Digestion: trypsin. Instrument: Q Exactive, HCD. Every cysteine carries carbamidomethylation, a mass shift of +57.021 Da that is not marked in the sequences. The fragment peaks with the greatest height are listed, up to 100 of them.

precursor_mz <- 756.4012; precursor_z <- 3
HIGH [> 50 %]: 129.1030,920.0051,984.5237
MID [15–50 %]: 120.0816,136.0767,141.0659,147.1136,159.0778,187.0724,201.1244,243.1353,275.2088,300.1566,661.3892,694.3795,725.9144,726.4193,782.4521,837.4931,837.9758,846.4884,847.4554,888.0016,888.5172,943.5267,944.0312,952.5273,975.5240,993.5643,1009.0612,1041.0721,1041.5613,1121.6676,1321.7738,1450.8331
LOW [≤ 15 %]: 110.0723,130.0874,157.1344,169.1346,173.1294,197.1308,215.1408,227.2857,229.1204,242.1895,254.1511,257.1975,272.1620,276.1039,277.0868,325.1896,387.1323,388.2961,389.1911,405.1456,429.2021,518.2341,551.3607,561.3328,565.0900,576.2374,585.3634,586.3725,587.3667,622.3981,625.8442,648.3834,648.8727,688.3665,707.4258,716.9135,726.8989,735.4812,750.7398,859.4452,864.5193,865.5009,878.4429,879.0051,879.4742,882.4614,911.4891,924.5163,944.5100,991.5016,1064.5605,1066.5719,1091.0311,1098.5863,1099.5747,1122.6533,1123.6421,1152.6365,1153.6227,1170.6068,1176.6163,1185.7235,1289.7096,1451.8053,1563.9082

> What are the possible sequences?
- ADLEM(+15.99)QIESLKEELAYLKK (prob. 0.99)

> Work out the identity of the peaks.
y1 (147.1136), y2 (275.2088), y3 (388.2961), y4 (551.3607), y5 (622.3981), y6 (735.4812), y7 (864.5193), y8 (993.5643), y9 (1121.6676), y9(2+) (561.3328), y11 (1321.7738), y11(2+) (661.3892), y12 (1450.8331), y12(2+) (725.9144), y13 (1563.9082), y13(2+) (782.4521), y14(2+) (846.4884), y15(2+) (920.0051), y16(2+) (984.5237), y17(2+) (1041.0721), y17(3+) (694.3795), y18(2+) (1098.5863), b2 (187.0724), b3 (300.1566), b4 (429.2021), b5 (576.2374), y1-H2O (129.1030), y1-NH3 (130.0874), y2-H2O (257.1975), y12-H2O(2+) (716.9135), y14-H2O(2+) (837.4931), y14-NH3(2+) (837.9758), y15-CH4SO(2+) (888.0016), y15-NH3(2+) (911.4891), y16-CH4SO(2+) (952.5273), y16-H2O(2+) (975.5240), a2 (159.0778), a3 (272.1620), parent-NH3(3+) (750.7398), int SL-CO (173.1294), int SL (201.1244), int LE-CO (215.1408), int DL (229.1204), int LK (242.1895), int LE (243.1353), int M(+15.99)Q (276.1039), int EM(+15.99) (277.0868), int EM(+15.99)Q-H2O (387.1323), int EM(+15.99)Q (405.1456), int LEM(+15.99)Q (518.2341), imm(Y) (136.0767), y12(2+)+i (726.4193)